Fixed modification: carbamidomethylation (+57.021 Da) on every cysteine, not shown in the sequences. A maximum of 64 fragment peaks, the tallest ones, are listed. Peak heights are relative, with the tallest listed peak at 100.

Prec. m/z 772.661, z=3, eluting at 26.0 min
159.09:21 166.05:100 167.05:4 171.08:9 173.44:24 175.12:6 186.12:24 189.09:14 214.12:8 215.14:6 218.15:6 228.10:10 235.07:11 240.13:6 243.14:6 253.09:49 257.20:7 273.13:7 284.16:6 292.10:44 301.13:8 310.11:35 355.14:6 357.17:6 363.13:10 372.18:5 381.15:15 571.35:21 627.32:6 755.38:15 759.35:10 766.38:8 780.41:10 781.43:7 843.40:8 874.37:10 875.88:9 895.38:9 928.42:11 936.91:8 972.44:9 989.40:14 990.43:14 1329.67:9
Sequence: KKEEEDDDM[Oxidation]KELENWAGSM[Oxidation]
Conf.: high, 90%
Mods: oxidation on M9 and oxidation on M19
Elemental formula: C94H146N24O40S2
Bond coverage: 8 of 18
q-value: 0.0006
Neutral mass: 2314.961 Da
Residues whose order the peaks leave open: E3-D6, M9-W15
Peak labels: 166.05: y1, 253.09: y2, 310.11: y3, 381.15: y4, 257.20: b2, 759.35: b6, 874.37: b7, 989.40: b8, 189.09: y2-CH4SO, 235.07: y2-H2O, 292.10: y3-H2O, 363.13: y4-H2O, 273.13: internal-NW-CO, 301.13: internal-NW, 159.09: imm(W), 167.05: y1 isotope

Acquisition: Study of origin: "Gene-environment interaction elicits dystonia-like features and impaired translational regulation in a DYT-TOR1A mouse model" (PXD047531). The sample derives from Mus musculus. The protein sample was treated with trypsin for digestion. How were the spectra acquired? On Orbitrap Fusion, using HCD.